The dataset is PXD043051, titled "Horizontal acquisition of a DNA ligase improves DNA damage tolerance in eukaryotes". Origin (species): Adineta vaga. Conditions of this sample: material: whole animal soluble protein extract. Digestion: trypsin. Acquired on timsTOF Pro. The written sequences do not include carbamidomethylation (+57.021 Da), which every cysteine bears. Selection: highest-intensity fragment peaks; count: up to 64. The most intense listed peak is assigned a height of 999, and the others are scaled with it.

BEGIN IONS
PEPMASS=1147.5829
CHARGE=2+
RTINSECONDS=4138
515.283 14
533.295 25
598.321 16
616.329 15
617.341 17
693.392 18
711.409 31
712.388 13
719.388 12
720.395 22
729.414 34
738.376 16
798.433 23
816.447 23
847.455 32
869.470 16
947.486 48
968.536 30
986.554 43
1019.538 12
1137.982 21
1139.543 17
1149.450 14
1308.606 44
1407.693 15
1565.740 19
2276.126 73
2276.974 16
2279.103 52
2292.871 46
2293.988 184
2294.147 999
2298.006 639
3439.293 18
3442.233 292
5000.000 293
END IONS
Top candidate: ISSINTISAVCEATGASVSEVAK
Confidence: 0.90
Competing matches: none in contention
PTMs: only the fixed ones; Formula: C95H164N26O37S; Theoretical neutral mass: 2293.1471 Da; Backbone bonds with an ion: 10 of 22; Observed mass: 2293.151 Da
Identified fragments:
  515.283 b5
  533.295 y5
  598.321 b6-H2O
  616.329 b6
  711.409 b7-H2O
  712.388 b7-NH3
  719.388 y7
  729.414 b7
  798.433 b8-H2O
  816.447 b8
  847.455 y9
  869.470 b9-H2O
  968.536 b10-H2O
  986.554 b10
  1019.538 y11
  1308.606 y13
  1407.693 y14
  1565.740 y16
  2294.147 precursor